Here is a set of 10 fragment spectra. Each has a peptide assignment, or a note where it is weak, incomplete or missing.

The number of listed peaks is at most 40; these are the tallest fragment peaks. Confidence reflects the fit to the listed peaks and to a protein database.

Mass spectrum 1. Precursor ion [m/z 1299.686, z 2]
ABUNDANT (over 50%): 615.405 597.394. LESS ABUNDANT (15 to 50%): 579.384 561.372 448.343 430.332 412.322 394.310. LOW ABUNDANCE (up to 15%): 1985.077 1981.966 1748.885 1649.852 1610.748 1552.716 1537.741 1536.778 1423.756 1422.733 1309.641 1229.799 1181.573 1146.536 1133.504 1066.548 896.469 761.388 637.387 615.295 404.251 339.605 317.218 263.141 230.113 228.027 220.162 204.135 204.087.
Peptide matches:
1. VYLSADSLVLNLQDSSFNNLSLGK picked at isotope +1 [90%]
Peaks accounted for: 1649.85 y15; 1536.78 y14; 1422.73 y13; 204.14 y2; 404.25 y4; 1309.64 y12; 1066.55 y10; 1748.89 y16; 1181.57 y11; 263.14 b2; 317.22 y3

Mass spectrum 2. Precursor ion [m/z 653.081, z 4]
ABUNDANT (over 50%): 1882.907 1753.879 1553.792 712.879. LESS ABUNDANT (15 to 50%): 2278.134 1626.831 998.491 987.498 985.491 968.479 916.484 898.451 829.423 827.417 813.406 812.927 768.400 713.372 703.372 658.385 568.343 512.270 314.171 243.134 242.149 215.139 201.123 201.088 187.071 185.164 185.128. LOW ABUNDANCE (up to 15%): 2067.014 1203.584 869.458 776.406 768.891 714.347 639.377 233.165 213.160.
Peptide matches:
1. AEIQTALEEAEGSLEHEEGK[Carbamidomethyl]ILR [15%]
2. AEIQTALEEAEGSLEH[Carbamidomethyl]EEGKILR [15%]
Same sequence; the site is what is uncertain.
Peaks accounted for, assuming the first: 1753.88 y15; 1553.79 y13; 712.88 y12^2; 1882.91 y16; 201.09 b2; 768.40 y13-H2O^2; 812.93 y14^2; 201.12 int. SL; 215.14 int. EI-CO; 242.15 int. IQ; 243.13 int. EI; 185.13 int. AL; 985.49 b9; 2278.13 y20-H2O; 998.49 y17^2; 314.17 b3; 187.07 int. EG; 768.89 y13-NH3^2; 2067.01 y18

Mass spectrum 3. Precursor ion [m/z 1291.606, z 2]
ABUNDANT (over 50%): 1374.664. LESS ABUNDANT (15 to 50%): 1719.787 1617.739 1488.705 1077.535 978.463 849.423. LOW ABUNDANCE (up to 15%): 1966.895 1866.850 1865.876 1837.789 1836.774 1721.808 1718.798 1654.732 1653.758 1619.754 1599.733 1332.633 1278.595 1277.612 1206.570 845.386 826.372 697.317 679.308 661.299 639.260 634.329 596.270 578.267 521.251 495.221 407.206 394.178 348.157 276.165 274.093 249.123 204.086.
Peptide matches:
1. FTYTTTFTENPAEVESQLNMTR picked at isotope +2 [99%]
Peaks accounted for: 1374.66 y12; 1488.71 y13; 1719.79 y15+i; 1077.54 y9; 978.46 y8; 1617.74 y14; 849.42 y7; 1718.80 y15; 1966.90 y17; 1865.88 y16; 1206.57 y10; 521.25 y4; 634.33 y5; 1599.73 y14-H2O; 394.18 b3-H2O; 249.12 b2; 495.22 b4-H2O; 1277.61 y11; 697.32 b6-H2O; 596.27 b5-H2O; 276.17 y2; 407.21 y3

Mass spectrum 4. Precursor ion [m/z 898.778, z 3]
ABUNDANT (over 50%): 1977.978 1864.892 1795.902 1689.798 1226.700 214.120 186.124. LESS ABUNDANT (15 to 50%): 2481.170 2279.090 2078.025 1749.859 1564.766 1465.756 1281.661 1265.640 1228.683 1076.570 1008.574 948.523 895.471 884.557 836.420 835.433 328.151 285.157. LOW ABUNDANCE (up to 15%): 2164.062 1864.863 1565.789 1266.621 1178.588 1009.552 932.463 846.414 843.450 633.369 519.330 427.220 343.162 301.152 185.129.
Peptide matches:
1. NVAMNSVIN[Deamidated]GQSGTEEIISDNPFKK picked at isotope +1 [75%]
2. NVAMNSVINGQSGTEEIISDNPFKK picked at isotope +2 [10%]
3. NVAMN[Deamidated]SVINGQSGTEEIISDNPFKK picked at isotope +1 [5%]
Deamidation and a 13C precursor both add about 1 Da.
Peaks accounted for, assuming the first: 1977.98 y18; 186.12 a2; 214.12 b2; 1864.89 y17; 285.16 b3; 1749.86 y16; 835.43 y7; 948.52 y8; 1564.77 y14; 2164.06 y20; 633.37 y5; 519.33 y4; 301.15 int. NSV

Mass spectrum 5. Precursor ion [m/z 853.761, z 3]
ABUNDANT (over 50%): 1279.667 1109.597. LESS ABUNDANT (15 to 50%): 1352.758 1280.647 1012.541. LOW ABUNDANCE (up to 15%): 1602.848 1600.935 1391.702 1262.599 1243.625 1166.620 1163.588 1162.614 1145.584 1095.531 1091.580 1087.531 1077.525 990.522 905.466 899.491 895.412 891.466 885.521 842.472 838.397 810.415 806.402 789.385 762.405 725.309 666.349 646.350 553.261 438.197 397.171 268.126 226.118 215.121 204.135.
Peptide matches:
1. GDP[Oxidation]GPEGVLGTVGQP[Oxidation]GPP[Oxidation]GPVGATGGVGK [35%]
2. GDPGP[Oxidation]EGVLGTVGQP[Oxidation]GPP[Oxidation]GPVGATGGVGK [5%]
Same sequence; the site is what is uncertain.
Peaks accounted for, assuming the first: 1109.60 y13; 1279.67 y15; 1012.54 y12; 838.40 b9; 725.31 b8; 842.47 y10; 553.26 int. P[Oxidation]GPEGV; 646.35 y8; 1091.58 y13-H2O; 1262.60 b14-H2O; 899.49 y11; 1077.53 b12-H2O; 397.17 int. P[Oxidation]GPE; 1095.53 b12; 204.14 y2; 268.13 int. P[Oxidation]GP; 1166.62 y14; 438.20 int. P[Oxidation]GPP[Oxidation]G; 895.41 b10

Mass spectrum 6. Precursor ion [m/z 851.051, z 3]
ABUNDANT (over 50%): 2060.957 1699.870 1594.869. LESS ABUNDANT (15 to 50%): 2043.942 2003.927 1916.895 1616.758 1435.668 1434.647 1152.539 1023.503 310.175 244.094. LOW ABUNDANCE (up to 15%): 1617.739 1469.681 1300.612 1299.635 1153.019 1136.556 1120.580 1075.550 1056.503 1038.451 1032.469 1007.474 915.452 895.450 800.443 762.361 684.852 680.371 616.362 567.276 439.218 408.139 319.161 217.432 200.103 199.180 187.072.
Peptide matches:
1. [Carbamidomethyl]-AAGGEGSSNVFSMFEQSQIQEYK [25%]
2. AAGGE[Carbamidomethyl]GSSNVFSMFEQSQIQEYK [5%]
Same sequence; the site is what is uncertain.
Peaks accounted for, assuming the first: 1023.50 y8; 1152.54 y9; 310.18 y2; 895.45 y7; 1299.64 y10; 680.37 y5; 567.28 y4; 439.22 y3; 200.10 b2

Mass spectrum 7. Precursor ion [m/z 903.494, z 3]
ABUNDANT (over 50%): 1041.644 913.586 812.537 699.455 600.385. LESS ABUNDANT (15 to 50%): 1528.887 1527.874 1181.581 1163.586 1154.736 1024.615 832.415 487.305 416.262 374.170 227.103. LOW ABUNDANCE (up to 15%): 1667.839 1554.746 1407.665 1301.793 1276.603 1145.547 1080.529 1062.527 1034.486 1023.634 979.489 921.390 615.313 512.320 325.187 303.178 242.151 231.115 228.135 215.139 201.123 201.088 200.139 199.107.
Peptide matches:
1. EK[Carbamidomethyl]FLAGEFTTPEFIQTLVIALQR [55%]
2. E[Carbamidomethyl]KFLAGEFTTPEFIQTLVIALQR [10%]
3. EKFLAGE[Carbamidomethyl]FTTPEFIQTLVIALQR [5%]
Same sequence; the site is what is uncertain.
Peaks accounted for, assuming the first: 913.59 y8; 1041.64 y9; 699.46 y6; 600.39 y5; 812.54 y7; 487.31 y4; 832.42 b7; 1181.58 b10; 374.17 int. PEF; 1154.74 y10; 227.10 int. PE; 1163.59 b10-H2O; 416.26 y3; 1528.89 y13+i; 1527.87 y13; 1024.62 y9-NH3; 615.31 int. PEFIQ; 1407.67 b12; 1080.53 b9; 979.49 b8; 303.18 y2; 199.11 int. TP; 215.14 int. TL; 512.32 y9-H2O^2; 1062.53 b9-H2O; 1554.75 b13; 242.15 int. IQ; 1301.79 y11; 1023.63 y9-H2O; 1667.84 b14

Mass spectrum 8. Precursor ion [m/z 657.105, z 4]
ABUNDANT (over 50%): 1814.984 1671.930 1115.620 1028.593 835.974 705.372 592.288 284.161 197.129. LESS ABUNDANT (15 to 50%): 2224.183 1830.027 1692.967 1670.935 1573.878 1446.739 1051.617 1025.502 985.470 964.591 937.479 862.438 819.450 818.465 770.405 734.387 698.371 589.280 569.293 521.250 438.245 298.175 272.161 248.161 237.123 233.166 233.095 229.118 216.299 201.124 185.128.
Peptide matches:
1. TAVEPALEGSPTAGSLKDVVEELK[Carbamidomethyl]K [15%]
2. TAVEPALEGSPTAGSLK[Carbamidomethyl]DVVEELKK [15%]
Same sequence; the site is what is uncertain.
Peaks accounted for, assuming the first: 1814.98 y17; 835.97 y15^2; 569.29 b6; 1670.94 y15; 1573.88 y14; 272.16 b3

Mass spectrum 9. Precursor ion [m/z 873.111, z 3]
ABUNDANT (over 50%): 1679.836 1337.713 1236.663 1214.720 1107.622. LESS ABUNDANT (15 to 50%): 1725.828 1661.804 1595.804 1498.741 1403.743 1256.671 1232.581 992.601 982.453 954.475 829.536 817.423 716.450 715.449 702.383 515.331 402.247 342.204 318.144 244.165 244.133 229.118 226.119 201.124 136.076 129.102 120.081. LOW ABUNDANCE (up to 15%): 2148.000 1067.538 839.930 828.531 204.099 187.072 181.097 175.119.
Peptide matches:
1. VLEVSTTQPGVQFYTSNFLDGSVK picked at isotope +1 [40%]
Peaks accounted for: 136.08 imm(Y); 120.08 imm(F); 342.20 b3; 129.10 y1-H2O; 1661.80 y15; 244.13 y5-H2O^2; 1067.54 y10

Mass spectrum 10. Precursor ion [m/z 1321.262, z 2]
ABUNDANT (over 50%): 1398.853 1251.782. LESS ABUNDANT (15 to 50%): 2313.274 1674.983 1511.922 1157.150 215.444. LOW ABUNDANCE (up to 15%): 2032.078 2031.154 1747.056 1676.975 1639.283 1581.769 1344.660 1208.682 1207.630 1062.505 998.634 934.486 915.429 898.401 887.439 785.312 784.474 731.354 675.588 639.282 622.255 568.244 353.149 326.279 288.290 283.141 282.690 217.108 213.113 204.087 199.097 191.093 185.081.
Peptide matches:
1. ILTPGQGNNAYIFPGVALAVILSGVR picked at isotope +1 [90%]
Peaks accounted for: 1251.78 y13; 1398.85 y14; 2313.27 y23; 1511.92 y15; 1674.98 y16; 1157.15 y23^2; 998.63 y10; 283.14 int. PGQ; 2031.15 y20

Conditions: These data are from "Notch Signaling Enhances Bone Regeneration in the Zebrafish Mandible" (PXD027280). The analysed material came from Danio rerio. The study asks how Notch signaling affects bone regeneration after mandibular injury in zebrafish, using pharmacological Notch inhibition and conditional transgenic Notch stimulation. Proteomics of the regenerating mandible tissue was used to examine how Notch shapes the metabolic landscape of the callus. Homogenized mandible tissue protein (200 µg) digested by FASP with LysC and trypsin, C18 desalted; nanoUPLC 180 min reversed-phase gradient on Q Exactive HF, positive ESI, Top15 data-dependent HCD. Cleaved with trypsin. Instrument | Q Exactive HF. Processing: isotope clusters collapsed and converted to charge 1; other peaks left as measured.